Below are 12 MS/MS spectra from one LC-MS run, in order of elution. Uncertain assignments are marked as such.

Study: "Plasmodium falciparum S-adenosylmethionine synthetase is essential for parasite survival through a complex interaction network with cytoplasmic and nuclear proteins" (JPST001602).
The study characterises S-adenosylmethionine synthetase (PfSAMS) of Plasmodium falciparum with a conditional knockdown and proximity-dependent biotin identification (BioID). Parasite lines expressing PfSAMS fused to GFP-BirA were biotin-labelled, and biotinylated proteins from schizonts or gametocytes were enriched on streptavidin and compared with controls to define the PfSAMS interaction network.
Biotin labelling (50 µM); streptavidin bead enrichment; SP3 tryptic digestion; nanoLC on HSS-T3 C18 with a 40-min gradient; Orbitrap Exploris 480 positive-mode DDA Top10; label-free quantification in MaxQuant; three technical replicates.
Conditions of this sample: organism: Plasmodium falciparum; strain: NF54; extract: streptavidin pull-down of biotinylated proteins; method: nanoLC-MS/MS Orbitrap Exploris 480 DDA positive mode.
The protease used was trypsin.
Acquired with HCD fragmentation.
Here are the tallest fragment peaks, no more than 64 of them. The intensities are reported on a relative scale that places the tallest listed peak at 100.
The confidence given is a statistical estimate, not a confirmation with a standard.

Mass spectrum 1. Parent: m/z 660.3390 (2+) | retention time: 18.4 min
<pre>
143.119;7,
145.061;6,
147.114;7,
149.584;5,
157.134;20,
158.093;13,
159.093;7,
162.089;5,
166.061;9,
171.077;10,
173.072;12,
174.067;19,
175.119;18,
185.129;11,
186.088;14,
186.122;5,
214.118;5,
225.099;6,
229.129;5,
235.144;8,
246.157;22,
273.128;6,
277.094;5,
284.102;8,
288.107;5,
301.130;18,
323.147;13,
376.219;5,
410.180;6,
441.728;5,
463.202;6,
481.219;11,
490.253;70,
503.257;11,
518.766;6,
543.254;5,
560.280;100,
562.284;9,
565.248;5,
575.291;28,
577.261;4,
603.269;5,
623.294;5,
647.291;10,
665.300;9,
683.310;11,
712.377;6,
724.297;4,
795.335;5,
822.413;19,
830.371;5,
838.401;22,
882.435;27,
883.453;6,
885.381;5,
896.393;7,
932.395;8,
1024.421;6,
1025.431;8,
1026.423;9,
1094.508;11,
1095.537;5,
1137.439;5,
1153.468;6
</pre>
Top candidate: unknown

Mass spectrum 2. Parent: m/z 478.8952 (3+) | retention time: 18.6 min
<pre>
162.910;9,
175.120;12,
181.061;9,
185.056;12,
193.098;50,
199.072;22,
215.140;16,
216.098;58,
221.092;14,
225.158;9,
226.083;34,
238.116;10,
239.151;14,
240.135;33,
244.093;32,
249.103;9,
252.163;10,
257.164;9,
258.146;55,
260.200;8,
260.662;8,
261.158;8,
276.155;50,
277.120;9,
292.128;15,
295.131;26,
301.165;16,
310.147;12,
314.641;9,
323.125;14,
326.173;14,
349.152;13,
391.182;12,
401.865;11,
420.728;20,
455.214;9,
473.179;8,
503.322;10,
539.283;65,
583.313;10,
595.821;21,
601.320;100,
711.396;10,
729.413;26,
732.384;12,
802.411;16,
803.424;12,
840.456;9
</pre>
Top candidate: unidentified

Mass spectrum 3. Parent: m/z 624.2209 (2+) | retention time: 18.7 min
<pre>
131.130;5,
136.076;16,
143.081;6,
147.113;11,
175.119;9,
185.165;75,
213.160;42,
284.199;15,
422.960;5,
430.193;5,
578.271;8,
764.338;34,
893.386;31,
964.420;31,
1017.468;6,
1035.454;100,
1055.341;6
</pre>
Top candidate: no reliable match

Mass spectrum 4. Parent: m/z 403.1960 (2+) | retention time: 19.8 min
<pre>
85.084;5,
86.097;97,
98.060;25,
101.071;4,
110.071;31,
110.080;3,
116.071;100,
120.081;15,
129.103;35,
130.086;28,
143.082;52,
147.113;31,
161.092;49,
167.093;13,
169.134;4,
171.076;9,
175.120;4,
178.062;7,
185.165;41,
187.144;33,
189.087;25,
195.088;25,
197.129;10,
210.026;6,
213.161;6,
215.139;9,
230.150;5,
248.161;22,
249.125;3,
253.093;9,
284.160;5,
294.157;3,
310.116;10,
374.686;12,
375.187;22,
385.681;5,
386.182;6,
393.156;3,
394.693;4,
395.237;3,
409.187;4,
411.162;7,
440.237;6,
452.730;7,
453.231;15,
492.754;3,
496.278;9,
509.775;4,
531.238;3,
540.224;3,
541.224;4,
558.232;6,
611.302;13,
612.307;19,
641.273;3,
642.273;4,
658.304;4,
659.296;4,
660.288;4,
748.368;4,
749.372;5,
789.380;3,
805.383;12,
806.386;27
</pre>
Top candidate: none found

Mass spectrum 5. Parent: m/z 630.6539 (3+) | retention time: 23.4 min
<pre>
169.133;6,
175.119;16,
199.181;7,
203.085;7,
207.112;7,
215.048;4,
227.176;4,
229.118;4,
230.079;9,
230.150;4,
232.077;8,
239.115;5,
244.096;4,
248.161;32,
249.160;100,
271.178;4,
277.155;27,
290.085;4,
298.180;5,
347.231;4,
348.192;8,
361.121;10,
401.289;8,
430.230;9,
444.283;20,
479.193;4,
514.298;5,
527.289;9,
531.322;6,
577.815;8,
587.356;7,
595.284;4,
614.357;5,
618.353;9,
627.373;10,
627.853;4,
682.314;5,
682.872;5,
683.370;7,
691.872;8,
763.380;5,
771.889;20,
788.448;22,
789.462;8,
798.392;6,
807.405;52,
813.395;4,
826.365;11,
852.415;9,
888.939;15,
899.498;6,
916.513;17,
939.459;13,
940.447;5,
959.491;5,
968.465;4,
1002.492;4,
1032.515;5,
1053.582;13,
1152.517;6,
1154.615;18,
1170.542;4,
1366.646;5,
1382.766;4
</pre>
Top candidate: no reliable match

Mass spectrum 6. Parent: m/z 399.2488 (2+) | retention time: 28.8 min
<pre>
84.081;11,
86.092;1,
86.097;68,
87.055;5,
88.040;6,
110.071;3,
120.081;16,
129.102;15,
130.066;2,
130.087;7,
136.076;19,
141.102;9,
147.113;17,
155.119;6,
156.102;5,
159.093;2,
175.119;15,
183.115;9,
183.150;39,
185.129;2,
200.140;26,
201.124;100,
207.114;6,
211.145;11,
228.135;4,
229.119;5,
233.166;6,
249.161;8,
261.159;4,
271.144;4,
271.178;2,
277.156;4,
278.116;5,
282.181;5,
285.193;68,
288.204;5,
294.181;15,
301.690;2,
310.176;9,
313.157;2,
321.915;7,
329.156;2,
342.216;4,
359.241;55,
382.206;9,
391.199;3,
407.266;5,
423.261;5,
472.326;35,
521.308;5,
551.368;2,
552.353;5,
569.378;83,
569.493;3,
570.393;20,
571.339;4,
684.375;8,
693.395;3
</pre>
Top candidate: DIPIAIR
Est. probability: 90%
Competing matches: none
Elemental formula: C36H64N10O10
Calculated monoisotopic mass: 796.4807 Da
Matched intensity: 63%
Identified fragments: 175.119: y1; 288.204: y2; 359.241: y3; 472.326: y4; 569.378: y5; 285.193: y5²⁺; 229.119: b2; 271.178: y2-NH3; 342.216: y3-NH3; 552.353: y5-NH3; 88.040: a1; 201.124: a2; 183.150: internal-IP-CO; 185.129: internal-IA; 211.145: internal-IP; 282.181: internal-PIA; 86.097: immonium L/I

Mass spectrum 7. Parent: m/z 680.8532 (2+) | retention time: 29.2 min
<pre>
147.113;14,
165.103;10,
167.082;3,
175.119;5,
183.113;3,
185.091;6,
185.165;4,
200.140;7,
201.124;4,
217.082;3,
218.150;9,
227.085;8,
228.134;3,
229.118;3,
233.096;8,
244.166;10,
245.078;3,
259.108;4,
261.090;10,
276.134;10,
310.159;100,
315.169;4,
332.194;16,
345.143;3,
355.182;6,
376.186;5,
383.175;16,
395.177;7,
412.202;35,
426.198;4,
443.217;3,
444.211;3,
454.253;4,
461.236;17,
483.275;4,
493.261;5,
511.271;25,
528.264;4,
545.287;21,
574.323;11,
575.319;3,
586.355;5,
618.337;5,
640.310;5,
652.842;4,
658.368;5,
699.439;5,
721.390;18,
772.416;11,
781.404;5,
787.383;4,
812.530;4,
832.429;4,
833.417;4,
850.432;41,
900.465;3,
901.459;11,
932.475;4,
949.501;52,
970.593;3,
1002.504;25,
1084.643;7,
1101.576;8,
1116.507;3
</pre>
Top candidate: unassigned
Several fragments fit a peptide of similar m/z: EMVTENLPC[Carbamidomethyl]LR, 2+, precursor 681.33. Ions: 175.119: y1; 261.090: b2; 545.287: y4; 658.368: y5; 772.416: y6; 901.459: y7; 1002.504: y8; 1101.576: y9

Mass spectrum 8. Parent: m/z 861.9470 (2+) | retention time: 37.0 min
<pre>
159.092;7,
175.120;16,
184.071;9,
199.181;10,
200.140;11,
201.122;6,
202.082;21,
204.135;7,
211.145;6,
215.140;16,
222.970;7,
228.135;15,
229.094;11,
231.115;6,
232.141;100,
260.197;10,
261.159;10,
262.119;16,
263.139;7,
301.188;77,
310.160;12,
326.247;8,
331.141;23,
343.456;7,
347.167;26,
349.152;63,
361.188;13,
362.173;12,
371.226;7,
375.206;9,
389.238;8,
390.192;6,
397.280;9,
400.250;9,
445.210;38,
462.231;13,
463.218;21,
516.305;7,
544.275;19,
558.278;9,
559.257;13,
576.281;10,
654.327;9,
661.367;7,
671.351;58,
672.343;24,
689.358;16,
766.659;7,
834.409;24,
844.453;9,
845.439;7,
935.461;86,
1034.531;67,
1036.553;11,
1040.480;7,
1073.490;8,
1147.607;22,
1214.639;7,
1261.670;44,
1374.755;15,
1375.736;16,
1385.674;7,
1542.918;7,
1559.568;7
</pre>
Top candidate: M[Oxidation]VKSNLVSSSVNQASR
Est. probability: 30%
Competing matches: something unlisted (70%)
Identified fragments: 175.120: y1; 935.461: y9; 1034.531: y10; 1147.607: y11; 1261.670: y12; 375.206: b3; 462.231: b4; 576.281: b5; 689.358: b6; 445.210: b4-NH3; 558.278: b5-H2O; 559.257: b5-NH3; 671.351: b6-H2O; 672.343: b6-NH3; 661.367: a6

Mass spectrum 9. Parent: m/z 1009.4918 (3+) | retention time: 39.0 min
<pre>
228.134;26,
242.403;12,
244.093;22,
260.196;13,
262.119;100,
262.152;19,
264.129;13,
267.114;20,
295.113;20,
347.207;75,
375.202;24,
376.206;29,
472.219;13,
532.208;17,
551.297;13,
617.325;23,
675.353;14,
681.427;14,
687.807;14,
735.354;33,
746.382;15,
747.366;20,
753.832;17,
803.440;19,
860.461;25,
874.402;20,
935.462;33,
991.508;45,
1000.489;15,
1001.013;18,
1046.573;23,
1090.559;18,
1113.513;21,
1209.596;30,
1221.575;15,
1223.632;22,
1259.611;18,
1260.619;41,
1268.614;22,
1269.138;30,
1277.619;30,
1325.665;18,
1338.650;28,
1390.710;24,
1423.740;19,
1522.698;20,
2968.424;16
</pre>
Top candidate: unknown

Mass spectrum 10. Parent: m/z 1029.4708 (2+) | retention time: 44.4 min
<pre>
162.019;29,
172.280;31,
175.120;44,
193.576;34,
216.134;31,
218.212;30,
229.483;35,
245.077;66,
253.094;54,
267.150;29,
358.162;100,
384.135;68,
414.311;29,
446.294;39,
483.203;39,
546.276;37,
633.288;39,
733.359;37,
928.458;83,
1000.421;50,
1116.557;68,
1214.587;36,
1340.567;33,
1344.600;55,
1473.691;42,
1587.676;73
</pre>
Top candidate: no reliable match

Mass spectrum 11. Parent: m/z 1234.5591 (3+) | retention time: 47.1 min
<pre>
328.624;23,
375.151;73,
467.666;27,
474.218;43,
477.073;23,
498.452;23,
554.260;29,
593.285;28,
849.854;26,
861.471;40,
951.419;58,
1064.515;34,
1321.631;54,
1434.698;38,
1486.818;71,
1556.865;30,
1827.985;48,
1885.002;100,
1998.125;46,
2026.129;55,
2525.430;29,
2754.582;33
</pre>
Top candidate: no reliable match

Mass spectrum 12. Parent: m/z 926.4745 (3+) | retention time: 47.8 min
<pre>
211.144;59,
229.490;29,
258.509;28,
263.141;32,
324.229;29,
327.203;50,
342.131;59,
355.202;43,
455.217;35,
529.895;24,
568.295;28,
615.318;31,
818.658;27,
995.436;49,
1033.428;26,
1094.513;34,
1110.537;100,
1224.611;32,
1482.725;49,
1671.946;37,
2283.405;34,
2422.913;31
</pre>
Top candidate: DEPLLPFEQLLC[Carbamidomethyl]VLPANSSHC[Carbamidomethyl]LPK
Est. probability: 60%
Competing matches: something unlisted (40%)
Identified fragments: 1110.537: y10; 1482.725: y13; 342.131: b3; 455.217: b4; 568.295: b5; 324.229: internal-PLL; 615.318: internal-PFEQL